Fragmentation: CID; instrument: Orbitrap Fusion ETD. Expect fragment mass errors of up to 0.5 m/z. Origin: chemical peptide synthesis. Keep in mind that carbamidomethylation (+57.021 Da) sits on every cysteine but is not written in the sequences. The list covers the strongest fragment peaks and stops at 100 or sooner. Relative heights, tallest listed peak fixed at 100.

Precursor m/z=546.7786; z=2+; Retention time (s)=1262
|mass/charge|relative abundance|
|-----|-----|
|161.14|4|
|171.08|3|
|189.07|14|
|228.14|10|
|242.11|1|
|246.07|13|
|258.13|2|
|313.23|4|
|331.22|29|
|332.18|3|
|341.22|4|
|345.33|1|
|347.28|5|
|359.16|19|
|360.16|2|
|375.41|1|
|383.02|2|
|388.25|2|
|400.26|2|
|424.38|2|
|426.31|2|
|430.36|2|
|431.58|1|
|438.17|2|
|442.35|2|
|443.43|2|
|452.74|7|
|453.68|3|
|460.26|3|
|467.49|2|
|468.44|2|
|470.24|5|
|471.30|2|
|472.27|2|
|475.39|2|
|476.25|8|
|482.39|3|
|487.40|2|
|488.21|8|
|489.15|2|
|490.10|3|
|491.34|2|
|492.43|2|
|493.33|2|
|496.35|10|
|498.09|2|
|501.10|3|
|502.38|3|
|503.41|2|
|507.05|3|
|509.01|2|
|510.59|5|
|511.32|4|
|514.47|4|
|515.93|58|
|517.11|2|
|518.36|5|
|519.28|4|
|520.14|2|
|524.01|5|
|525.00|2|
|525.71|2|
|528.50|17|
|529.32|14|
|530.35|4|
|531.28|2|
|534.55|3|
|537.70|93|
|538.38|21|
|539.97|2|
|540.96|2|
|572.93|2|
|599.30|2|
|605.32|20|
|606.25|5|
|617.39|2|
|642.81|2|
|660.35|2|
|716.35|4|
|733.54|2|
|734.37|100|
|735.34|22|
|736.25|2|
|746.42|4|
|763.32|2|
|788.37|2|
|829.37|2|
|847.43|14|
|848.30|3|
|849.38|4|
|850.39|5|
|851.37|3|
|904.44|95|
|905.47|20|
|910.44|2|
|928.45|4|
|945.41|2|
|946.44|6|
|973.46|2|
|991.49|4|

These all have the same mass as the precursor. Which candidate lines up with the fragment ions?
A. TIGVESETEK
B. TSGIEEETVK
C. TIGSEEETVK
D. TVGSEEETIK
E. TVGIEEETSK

B, i.e. TSGIEEETVK. Per candidate, the matched b and y ions number 4 for A, 17 for B, 13 for C, 6 for D and 4 for E.

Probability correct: 0.99
Fragment ions: y3 +TVK (347.28), y4 +E (476.25), y5 +E (605.32), y6 +E (734.37), y7 +I (847.43), y8 +G (904.44), y8(2+) (452.74), y9 +S (991.49), y9(2+) (496.35), b2 +TS (189.07), b4 +GI (359.16), b5 +E (488.21), b7 +EE (746.42), b9 +TV (946.44), y6-H2O (716.35), y9-H2O (973.46), b2-H2O (171.08), b4-H2O (341.22), b5-H2O (470.24), b6-H2O (599.30), b9-H2O (928.45), a2 (161.14), a4 (331.22), a5 (460.26), y2-H2O or b3-H2O (228.14), b3 or y2 (246.07), precursor-H2O(2+) (537.70), b4 M+1 (360.16), b5-H2O M+1 (471.30), b5 M+1 (489.15), y5 M+1 (606.25), y6 M+1 (735.34), y7 M+1 (848.30), y8 M+1 (905.47)